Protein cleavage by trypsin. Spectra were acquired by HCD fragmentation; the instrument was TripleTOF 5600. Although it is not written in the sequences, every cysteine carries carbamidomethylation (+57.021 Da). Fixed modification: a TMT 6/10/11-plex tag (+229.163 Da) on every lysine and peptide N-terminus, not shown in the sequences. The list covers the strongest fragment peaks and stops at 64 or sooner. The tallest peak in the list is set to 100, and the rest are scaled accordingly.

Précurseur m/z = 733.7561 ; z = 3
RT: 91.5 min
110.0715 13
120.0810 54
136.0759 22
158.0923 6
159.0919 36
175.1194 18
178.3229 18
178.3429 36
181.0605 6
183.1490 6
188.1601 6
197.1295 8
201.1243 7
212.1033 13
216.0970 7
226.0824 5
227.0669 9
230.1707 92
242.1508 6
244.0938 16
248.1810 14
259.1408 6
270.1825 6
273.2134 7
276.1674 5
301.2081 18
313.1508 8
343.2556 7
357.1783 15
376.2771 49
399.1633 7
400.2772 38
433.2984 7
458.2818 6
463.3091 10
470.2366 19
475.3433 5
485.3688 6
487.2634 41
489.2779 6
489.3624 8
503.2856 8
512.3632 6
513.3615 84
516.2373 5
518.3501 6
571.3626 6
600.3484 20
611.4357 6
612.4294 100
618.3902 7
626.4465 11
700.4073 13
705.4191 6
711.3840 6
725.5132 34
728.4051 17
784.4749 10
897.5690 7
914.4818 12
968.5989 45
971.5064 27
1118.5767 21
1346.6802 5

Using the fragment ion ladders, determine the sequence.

Precursor at m/z 733.7561 and 3+, hence neutral mass 2198.246 Da.

From a start of water plus a proton (19.018), the y ions read from the C-terminal end:
y1 175.1194: +156.1016 = R
y2 276.1674: +101.0480 = T
y4 487.2634: +211.0960 = tentatively N + P, order unknown
y5 600.3484: +113.0850 = L/I
y6 728.4051: +128.0567 = Q
y7 914.4818: +186.0767 = W
y8 971.5064: +57.0246 = G
y9 1118.5767: +147.0703 = F
y11 1346.6802: +228.1035 = tentatively D + L/I, or E + V, or M + P, or N + N, order unknown
Gap between the last y ion and the whole peptide (MH+): 852.57 = a gap that this step does not resolve

b ions in order from the N-terminus, measured from a proton (1.007):
b1 301.2081: +300.2008 = A with the terminal +229.16
b2 400.2772: +99.0691 = V
b3 513.3615: +113.0843 = L/I
b4 612.4294: +99.0679 = V
b5 725.5132: +113.0838 = L/I
b7 968.5989: +243.0857 = tentatively D + Q, or E + N, or G + W, order unknown

b 725.5132 plus y 1346.6802 differs from the neutral mass plus two protons by 128.07 = Q
b 968.5989 plus y 1346.6802 differs from the neutral mass plus two protons by 115.02 = D
b 968.5989 plus y 1118.5767 differs from the neutral mass plus two protons by 113.09 = L/I

These steps get as far as AVLVLQDLFGWQL<211.0960>TR, leaving the gaps open. Read L as L or I.

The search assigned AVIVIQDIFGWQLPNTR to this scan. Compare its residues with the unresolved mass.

The gap of 211.0960 is PN, calculated 211.096.
Calculated mass 2198.241 Da; observed 2198.246 Da.

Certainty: firm, 99%
Matched peaks: [(120.0810, "Imm-F"), (158.0923, "y1-NH3"), (159.0919, "Imm-W"), (175.1194, "y1"), (212.1033, "internal PN"), (216.0970, "internal NT"), (230.1707, "tag ion"), (242.1508, "internal IQ"), (244.0938, "internal QD"), (259.1408, "y2-NH3"), (273.2134, "a1"), (276.1674, "y2"), (301.2081, "b1"), (313.1508, "internal PNT"), (357.1783, "internal IQD"), (400.2772, "b2"), (470.2366, "y4-NH3"), (485.3688, "a3"), (487.2634, "y4"), (513.3615, "b3"), (600.3484, "y5"), (612.4294, "b4"), (711.3840, "y6-NH3"), (725.5132, "b5"), (728.4051, "y6"), (914.4818, "y7"), (968.5989, "b7"), (971.5064, "y8"), (1118.5767, "y9"), (1346.6802, "y11")]